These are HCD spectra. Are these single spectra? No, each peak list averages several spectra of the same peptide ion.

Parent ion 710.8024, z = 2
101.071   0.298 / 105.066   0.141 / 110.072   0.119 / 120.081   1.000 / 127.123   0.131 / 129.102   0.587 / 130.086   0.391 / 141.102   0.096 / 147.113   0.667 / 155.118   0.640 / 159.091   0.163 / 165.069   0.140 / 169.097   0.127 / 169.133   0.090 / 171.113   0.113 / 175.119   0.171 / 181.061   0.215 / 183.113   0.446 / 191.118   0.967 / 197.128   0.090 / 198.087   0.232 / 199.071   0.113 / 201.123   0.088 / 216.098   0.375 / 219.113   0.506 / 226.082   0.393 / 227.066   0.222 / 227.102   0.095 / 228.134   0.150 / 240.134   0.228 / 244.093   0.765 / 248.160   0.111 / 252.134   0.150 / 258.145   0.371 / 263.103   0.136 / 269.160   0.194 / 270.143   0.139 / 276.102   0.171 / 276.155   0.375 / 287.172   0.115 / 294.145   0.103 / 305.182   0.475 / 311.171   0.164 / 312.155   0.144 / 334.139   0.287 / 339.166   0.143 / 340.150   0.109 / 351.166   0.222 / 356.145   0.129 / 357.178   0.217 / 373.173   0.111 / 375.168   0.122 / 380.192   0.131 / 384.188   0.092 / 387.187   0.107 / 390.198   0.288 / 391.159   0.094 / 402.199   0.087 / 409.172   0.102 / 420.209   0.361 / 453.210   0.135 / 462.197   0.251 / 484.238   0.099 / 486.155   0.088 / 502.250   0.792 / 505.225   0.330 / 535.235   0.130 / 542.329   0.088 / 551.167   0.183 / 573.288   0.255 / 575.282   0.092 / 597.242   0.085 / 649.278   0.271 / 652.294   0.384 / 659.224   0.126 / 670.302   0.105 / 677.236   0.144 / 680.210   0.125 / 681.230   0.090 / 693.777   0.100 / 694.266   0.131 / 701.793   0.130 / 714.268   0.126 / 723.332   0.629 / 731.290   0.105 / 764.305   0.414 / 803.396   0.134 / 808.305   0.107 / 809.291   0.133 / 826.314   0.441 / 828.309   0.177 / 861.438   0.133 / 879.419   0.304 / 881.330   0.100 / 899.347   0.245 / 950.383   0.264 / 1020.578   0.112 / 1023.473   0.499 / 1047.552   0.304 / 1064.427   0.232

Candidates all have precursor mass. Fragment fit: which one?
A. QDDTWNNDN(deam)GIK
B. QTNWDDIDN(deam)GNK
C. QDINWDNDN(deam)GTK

QDINWDNDN(deam)GTK, listed as C. Totals of matched b and y ions: 2 for A, 1 for B and 11 for C.

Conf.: near certain
Interpreted peaks:
- 244.093: b2
- 147.113: y1
- 129.102: y1-H2O
- 305.182: y3
- 764.305: y7
- 226.082: b2-H2O
- 130.086: y1-NH3
- 216.098: a2
- 420.209: y4
- 101.071: a1
- 649.278: y6
- 950.383: y8
- 1064.427: y9
- 227.066: b2-NH3
- 357.178: b3
- 159.091: W immonium
- 339.166: b3-H2O
- 453.210: b4-H2O
- 535.235: y5
- 701.793: prec-H2O^2+
- 287.172: y3-H2O
- 248.160: y2
- 340.150: b3-NH3
- 402.199: y4-H2O